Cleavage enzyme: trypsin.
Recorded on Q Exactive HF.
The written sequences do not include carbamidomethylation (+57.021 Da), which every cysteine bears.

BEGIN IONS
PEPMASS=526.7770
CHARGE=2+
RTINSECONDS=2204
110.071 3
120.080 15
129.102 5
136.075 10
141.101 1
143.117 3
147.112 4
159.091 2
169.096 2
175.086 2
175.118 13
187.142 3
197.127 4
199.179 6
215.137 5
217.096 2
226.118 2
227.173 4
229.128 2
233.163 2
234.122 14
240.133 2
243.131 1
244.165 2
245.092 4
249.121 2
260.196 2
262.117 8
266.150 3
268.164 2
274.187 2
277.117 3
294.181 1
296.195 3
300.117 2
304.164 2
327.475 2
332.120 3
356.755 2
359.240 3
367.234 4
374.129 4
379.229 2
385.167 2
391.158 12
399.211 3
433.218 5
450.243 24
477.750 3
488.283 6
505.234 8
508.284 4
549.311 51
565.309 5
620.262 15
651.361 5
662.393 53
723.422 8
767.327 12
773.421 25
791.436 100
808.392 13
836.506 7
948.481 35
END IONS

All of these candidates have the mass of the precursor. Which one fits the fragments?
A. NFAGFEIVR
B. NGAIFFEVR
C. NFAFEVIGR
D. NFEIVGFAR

D = NFEIVGFAR.

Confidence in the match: 99%
Peak labels: y7 (791.436), y6 (662.393), y5 (549.311), y7-H2O (773.421), y4 (450.243), immonium F (120.080), a2 (234.122), y1 (175.118), b3 (391.158), b2 (262.117), EI-CO internal (215.137), y4-NH3 (433.218), b2-NH3 (245.092), b3-NH3 (374.129), FE internal (277.117), y2-NH3 (229.128), VGF internal (304.164), FE-CO internal (249.121), EI internal (243.131)